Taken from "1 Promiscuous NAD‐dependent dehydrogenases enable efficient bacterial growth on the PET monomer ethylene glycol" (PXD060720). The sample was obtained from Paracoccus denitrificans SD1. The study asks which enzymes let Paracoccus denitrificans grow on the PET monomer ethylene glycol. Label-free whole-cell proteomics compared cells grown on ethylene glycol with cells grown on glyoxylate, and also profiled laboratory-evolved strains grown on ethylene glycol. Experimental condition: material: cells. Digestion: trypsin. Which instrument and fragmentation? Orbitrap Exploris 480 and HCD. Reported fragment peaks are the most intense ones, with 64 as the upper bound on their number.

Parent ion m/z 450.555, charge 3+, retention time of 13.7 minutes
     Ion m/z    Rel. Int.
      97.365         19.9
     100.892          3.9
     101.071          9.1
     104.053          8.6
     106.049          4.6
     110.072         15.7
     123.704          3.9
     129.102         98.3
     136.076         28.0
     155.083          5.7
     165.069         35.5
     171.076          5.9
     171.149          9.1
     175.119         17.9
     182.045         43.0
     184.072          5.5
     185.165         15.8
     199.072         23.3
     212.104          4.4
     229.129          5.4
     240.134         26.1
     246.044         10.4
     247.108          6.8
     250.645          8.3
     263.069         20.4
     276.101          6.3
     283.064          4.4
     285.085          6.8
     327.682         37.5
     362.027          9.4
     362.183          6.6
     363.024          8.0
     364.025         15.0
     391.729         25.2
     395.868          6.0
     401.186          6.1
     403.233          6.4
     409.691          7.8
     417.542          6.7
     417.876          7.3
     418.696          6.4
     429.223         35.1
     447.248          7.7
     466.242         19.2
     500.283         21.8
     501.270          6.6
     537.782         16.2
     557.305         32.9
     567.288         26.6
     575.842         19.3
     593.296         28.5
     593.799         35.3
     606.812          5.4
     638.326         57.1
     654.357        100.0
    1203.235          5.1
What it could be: {"M(+15.99)QYEKPGPVER": "99%"}
Modifications: oxidation on M1; Formula: C58H92N16O19S; Theoretical neutral mass: 1348.6445 Da; Share of listed intensity explained: 42%; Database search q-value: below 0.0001; Protein: 3,4-dihydroxy-2-butanone 4-phosphate synthase (ribB, A1B2B1); Neutral mass: 1348.643 Da; Residues whose order the peaks leave open: M1-Q2, Y3-E4, V9-E10
What each peak is: 175.119 = y1; 403.233 = y3; 500.283 = y4; 250.645 = y4^2; 557.305 = y5; 654.357 = y6; 327.682 = y6^2; 391.729 = y7^2; 537.782 = y9^2; 276.101 = b2; 447.248 = y8-18^2; 593.296 = y10-17^2; 212.104 = b2-64; 429.223 = p-64^3; 101.071 = imm. Q; 104.053 = imm. M; 136.076 = imm. Y; 593.799 = y10-17^2 isotope